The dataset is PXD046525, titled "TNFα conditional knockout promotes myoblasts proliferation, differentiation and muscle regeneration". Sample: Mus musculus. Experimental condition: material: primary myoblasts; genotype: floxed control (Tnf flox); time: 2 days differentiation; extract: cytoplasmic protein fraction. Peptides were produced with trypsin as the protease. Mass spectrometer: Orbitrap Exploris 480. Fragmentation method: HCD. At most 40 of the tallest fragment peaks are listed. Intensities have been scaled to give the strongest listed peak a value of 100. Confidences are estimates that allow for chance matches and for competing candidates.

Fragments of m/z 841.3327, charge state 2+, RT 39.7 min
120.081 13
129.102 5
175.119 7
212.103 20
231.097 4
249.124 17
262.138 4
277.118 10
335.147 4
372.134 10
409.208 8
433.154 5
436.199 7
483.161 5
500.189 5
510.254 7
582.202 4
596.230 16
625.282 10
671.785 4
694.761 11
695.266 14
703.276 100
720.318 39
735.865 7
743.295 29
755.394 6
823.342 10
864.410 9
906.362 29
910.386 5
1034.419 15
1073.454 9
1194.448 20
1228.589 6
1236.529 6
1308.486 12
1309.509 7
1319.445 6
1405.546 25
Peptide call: FEPNC[+57.0215]QYFC[+57.0215]TC[+57.0215]R - 99%
Modified residues: carbamidomethylation on C5, carbamidomethylation on C9 and carbamidomethylation on C11; Formula: C71H100N20O22S3; Matched intensity: 69%; Bond coverage: 10 of 11; Protein match: CCN family member 3 (Ccn3, Q64299); Protein positions: 117-128; Precursor neutral mass: 1680.651 Da
Fragment assignments: 120.081 [imm(F)] | 175.119 [y1+] | 212.103 [internal-PN] | 249.124 [a2+] | 277.118 [b2+] | 335.147 [y2+] | 372.134 [internal-PNC[+57.0215]] | 436.199 [y3+] | 500.189 [internal-PNC[+57.0215]Q] | 596.230 [y4+] | 694.761 [y10-NH3++] | 695.266 [y10-NH3++ isotope] | 703.276 [y10++] | 743.295 [y5+] | 906.362 [y6+] | 1034.419 [y7+] | 1194.448 [y8+] | 1308.486 [y9+] | 1405.546 [y10+]